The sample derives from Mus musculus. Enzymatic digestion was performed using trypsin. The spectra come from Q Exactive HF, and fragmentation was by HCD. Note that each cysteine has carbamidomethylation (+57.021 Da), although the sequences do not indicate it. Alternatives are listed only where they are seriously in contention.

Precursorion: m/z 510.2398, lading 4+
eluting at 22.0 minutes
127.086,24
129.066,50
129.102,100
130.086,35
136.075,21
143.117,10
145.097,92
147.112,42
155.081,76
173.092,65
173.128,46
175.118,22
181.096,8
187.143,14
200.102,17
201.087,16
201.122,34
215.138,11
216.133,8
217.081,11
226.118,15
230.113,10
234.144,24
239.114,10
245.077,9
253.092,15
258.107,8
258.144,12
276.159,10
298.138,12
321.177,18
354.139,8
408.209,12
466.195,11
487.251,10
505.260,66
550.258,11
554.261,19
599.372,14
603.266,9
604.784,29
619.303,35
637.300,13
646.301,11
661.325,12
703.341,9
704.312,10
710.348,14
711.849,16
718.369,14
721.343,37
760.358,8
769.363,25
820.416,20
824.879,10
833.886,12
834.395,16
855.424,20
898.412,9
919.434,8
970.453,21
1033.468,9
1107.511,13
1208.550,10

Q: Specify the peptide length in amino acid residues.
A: Number of residues: 20.

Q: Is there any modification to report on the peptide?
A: No, nothing to report.

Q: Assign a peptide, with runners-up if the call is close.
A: ATAGAEDTLTHDHVNPSSSK 99%

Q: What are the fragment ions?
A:
* 147.112 = y1
* 234.144 = y2
* 321.177 = y3
* 408.209 = y4
* 505.260 = y5
* 619.303 = y6
* 718.369 = y7
* 855.424 = y8
* 970.453 = y9
* 1107.511 = y10
* 554.261 = y10^2
* 1208.550 = y11
* 604.784 = y11^2
* 661.325 = y12^2
* 711.849 = y13^2
* 769.363 = y14^2
* 833.886 = y15^2
* 173.092 = b2
* 129.102 = y1-18
* 130.086 = y1-17
* 487.251 = y5-18
* 703.341 = y13-17^2
* 760.358 = y14-18^2
* 824.879 = y15-18^2
* 155.081 = b2-18
* 226.118 = b3-18
* 145.097 = a2
* 216.133 = a3
* 129.066 = internal AG
* 187.143 = internal TL-28
* 200.102 = internal AGA
* 201.087 = internal AE
* 215.138 = internal TL
* 217.081 = internal DT
* 230.113 = internal TAG
* 239.114 = internal TH
* 245.077 = internal ED
* 253.092 = internal HD
* 258.107 = internal GAE
* 354.139 = internal THD
* 834.395 = y15^2 M+1

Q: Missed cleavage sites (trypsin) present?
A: No site was missed.